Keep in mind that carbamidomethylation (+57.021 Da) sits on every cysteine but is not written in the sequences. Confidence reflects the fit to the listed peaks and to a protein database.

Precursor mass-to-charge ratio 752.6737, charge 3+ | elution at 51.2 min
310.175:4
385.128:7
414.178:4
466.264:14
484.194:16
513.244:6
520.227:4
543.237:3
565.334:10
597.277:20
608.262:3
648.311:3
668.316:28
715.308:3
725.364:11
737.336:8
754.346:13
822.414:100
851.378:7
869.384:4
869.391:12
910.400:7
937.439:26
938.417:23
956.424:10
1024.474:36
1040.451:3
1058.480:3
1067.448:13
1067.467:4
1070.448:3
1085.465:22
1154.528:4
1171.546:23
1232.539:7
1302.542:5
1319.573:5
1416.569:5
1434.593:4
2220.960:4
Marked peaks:
mz,ion
310.175,y2
466.264,y4
565.334,y5
725.364,y6
822.414,y7
937.439,y8
1024.474,y9
1171.546,y10
385.128,b3
484.194,b4
597.277,b5
668.316,b6
869.391,b8
956.424,b9
1085.465,b10
543.237,b10++
1232.539,b11
1319.573,b12
1434.593,b13
737.336,b7-H2O
851.378,b8-H2O
938.417,b9-H2O
608.262,b11-NH3++
1302.542,b12-NH3
1416.569,b13-H2O
414.178,int(PCVG)
513.244,int(PCVGV)
Rank 1: SCHVLASNSEFSDPCVGVYK
Estimated probability: 99%
PTMs: only the fixed ones
Theoretical neutral mass: 2254.9987 Da
Error: +0.3 ppm
Explained intensity: 86%
Backbone bonds with an ion: 14 of 19

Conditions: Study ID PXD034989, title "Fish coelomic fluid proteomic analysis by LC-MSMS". The digestion used trypsin. Measured on timsTOF Pro.